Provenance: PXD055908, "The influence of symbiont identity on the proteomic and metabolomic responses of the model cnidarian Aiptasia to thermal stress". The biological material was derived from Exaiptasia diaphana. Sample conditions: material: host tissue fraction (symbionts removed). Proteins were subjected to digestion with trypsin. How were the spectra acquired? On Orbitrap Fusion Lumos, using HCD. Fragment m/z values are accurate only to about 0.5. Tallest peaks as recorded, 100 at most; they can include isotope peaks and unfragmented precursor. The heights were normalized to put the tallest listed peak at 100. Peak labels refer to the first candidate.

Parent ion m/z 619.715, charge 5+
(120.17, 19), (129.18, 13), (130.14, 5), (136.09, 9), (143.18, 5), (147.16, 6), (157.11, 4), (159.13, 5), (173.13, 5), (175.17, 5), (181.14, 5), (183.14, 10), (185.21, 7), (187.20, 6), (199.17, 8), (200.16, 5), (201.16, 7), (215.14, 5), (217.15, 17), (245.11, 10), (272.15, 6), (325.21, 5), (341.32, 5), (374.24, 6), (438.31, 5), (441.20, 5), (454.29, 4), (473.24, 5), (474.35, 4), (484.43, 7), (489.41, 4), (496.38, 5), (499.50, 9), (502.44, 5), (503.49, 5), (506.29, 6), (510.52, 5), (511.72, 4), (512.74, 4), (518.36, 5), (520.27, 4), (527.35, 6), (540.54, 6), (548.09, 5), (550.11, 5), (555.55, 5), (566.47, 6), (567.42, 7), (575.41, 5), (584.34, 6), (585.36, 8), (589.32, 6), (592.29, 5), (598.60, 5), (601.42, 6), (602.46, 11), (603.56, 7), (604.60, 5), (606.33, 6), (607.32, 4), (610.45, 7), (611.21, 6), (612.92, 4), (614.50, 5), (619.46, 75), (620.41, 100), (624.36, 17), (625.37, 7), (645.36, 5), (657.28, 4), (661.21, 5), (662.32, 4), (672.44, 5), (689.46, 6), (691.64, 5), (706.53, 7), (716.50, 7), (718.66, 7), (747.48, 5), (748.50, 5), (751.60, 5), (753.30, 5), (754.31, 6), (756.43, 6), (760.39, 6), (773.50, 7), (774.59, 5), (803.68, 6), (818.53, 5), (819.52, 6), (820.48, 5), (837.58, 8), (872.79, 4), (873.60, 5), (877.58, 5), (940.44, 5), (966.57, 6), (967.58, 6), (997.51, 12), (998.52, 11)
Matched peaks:
y1 147.16
y2 341.32
y4 527.35
y5 624.36
y6 753.30
y8 997.51
b2 245.11
b8++ 454.29
y1-H2O 129.18
a2 217.15
imm. F 120.17
y5 13C 625.37
Possible identities:
1. DEPLNLKPNDKNTLSVAFTPFEPGEH[+57.0215]K | 0.70
Precursor neutral mass: 3093.539 Da